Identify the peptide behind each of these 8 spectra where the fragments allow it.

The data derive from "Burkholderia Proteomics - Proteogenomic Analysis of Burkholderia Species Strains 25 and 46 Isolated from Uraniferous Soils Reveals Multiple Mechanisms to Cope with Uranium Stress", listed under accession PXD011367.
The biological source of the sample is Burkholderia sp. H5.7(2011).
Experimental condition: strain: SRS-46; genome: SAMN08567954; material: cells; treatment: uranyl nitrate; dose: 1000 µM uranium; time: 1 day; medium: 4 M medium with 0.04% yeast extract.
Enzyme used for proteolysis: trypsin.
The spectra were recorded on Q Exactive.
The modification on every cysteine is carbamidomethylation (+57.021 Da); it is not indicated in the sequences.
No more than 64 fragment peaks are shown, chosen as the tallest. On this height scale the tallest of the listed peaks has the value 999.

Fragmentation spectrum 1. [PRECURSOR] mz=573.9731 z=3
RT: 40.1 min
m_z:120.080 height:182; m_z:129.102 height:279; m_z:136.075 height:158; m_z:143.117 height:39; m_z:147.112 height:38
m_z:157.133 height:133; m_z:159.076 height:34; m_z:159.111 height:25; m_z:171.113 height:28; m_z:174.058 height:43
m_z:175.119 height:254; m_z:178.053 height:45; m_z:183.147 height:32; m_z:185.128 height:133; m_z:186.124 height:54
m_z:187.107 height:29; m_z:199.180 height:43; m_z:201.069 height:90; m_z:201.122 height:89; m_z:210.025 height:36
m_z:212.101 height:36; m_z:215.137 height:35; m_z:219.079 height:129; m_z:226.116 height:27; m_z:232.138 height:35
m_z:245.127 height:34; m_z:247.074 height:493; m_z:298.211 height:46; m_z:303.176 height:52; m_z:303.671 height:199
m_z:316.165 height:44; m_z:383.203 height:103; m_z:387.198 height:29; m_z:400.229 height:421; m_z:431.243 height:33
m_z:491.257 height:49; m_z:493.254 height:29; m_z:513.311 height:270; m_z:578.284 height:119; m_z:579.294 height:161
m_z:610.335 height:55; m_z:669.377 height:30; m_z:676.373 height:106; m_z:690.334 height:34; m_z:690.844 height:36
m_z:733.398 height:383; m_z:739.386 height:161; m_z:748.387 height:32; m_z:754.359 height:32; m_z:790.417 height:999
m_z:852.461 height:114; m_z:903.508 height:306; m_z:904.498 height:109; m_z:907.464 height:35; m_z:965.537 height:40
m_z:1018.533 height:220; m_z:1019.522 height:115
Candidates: unknown

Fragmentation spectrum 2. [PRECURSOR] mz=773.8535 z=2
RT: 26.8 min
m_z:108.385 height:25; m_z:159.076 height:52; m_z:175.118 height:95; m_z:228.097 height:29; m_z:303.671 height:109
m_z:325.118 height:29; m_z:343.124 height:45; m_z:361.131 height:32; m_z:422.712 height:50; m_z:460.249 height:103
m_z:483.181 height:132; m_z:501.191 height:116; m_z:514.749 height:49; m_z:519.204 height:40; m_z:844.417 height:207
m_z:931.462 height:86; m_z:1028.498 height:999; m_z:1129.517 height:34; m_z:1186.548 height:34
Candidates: unknown

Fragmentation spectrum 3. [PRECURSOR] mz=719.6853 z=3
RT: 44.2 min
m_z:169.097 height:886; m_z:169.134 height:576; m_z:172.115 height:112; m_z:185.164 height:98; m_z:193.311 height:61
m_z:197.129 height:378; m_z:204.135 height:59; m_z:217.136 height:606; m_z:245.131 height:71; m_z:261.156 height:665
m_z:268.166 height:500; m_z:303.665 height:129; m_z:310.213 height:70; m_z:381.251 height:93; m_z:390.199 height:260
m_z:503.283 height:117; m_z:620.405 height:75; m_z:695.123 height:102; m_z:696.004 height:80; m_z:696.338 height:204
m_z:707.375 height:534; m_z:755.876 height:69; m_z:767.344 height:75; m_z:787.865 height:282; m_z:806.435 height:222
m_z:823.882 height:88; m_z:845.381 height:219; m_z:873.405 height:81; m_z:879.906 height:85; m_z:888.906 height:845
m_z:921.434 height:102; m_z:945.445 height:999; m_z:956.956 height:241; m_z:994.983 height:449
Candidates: unidentified

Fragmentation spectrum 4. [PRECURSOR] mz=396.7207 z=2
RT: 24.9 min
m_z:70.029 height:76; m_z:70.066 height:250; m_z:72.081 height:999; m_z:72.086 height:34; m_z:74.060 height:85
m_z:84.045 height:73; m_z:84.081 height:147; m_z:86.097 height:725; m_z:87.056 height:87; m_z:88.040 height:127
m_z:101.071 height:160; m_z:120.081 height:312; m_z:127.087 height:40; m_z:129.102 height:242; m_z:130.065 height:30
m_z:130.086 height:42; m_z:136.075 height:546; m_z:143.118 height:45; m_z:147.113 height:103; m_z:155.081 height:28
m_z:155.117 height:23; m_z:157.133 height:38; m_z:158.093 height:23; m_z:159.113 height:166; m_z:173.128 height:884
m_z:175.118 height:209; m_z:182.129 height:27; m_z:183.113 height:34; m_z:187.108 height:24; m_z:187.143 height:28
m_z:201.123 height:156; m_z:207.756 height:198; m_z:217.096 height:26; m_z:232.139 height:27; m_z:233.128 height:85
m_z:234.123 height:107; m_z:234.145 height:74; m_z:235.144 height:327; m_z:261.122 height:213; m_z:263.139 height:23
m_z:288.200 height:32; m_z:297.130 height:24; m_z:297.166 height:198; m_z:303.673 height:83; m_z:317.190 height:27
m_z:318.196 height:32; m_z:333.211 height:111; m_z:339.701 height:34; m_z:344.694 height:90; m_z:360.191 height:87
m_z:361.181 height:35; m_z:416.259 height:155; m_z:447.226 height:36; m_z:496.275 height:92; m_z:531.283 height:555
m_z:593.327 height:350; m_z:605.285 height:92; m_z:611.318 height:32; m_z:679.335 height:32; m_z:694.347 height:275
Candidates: no reliable match

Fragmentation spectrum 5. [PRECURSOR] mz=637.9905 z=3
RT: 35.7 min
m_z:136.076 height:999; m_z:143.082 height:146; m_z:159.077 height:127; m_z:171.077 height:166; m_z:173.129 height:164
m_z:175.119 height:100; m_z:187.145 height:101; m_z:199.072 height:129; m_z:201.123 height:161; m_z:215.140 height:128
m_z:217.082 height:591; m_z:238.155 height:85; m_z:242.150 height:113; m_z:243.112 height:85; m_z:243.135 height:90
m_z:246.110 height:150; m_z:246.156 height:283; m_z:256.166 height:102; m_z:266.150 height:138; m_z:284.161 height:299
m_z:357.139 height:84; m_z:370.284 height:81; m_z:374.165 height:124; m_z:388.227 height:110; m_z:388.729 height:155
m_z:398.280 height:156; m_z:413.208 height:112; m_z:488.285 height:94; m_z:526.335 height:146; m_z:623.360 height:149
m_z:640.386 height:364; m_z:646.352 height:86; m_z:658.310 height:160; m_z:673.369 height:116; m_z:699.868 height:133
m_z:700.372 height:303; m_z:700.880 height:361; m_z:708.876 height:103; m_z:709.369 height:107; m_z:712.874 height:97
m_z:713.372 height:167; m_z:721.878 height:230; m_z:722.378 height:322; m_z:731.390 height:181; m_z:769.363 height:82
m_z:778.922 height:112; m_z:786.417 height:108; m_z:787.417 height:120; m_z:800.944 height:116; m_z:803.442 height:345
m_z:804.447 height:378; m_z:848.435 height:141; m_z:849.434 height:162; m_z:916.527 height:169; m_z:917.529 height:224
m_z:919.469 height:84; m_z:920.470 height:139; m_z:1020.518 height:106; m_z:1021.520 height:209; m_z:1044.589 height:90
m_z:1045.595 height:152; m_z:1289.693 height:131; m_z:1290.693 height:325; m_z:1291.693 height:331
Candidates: unassigned

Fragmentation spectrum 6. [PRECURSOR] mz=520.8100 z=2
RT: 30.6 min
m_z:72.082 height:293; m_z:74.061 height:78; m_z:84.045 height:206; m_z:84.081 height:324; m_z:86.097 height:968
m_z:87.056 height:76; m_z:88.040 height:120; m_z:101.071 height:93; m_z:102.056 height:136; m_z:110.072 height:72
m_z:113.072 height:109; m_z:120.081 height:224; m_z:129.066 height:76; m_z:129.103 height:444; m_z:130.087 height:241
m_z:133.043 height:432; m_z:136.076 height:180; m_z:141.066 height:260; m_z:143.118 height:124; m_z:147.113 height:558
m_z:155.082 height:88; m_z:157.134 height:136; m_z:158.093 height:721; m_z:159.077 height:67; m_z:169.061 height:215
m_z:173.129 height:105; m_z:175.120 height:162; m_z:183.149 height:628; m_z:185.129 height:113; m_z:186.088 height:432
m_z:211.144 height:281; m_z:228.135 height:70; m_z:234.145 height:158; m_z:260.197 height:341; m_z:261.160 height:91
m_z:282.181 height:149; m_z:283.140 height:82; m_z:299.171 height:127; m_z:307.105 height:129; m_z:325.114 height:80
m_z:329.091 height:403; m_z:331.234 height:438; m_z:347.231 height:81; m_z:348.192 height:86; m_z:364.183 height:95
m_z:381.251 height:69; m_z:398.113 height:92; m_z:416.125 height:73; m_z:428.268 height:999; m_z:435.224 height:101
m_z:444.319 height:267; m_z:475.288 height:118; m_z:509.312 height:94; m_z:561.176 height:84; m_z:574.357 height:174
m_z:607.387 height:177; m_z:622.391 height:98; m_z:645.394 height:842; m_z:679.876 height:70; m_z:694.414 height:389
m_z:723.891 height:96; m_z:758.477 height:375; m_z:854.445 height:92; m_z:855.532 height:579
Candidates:
#1 ANPVASAVAIK (confidence 75%)
#2 something unlisted (confidence 25%)
Labelled peaks: 72.082 immonium V, 84.081 immonium K-NH3, 86.097 immonium L/I, 87.056 immonium N, 129.103 y1-H2O, 130.087 y1-NH3, 141.066 int. AS-H2O, 147.113 y1, 157.134 int. AI-CO, 158.093 a2, 159.077 int. AS, 169.061 b2-NH3, 185.129 int. AI, 186.088 b2, 260.197 y2, 283.140 b3, 331.234 y3, 428.268 y9^2+, 758.477 y8, 855.532 y9

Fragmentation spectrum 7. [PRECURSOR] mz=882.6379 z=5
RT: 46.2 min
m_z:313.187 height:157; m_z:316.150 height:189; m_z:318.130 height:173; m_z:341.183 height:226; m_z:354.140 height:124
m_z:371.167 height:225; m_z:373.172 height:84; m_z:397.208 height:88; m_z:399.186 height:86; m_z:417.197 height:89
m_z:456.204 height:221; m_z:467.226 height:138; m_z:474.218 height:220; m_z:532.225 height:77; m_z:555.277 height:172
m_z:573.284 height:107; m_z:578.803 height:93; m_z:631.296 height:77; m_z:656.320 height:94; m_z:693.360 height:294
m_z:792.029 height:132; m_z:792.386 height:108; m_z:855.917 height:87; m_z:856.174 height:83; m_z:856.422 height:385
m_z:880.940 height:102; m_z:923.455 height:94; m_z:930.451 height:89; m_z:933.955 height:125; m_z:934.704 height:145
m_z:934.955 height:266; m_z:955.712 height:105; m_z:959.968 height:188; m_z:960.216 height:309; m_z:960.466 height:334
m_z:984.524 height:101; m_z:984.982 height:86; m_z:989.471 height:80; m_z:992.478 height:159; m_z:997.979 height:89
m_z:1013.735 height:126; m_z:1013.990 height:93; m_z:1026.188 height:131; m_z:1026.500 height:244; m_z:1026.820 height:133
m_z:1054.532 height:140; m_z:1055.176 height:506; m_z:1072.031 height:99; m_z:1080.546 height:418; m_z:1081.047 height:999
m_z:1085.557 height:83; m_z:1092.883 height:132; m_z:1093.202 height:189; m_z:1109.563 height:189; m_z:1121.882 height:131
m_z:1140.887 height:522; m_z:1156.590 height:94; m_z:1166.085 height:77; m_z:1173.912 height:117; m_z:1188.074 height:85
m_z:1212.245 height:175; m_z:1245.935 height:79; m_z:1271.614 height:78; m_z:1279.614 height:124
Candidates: no confident match

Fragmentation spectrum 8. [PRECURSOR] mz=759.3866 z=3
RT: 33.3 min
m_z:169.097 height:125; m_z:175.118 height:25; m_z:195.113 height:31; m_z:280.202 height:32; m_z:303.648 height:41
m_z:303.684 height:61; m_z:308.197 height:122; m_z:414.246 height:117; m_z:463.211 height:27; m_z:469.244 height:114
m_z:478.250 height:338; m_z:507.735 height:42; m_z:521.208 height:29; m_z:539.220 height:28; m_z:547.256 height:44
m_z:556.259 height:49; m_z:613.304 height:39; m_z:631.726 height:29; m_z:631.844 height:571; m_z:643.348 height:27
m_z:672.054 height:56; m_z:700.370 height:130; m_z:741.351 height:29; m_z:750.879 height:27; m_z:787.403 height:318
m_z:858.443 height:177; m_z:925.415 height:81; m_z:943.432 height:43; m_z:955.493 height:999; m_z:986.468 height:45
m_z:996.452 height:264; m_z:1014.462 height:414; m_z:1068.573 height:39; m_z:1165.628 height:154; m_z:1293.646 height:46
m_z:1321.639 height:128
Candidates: no reliable match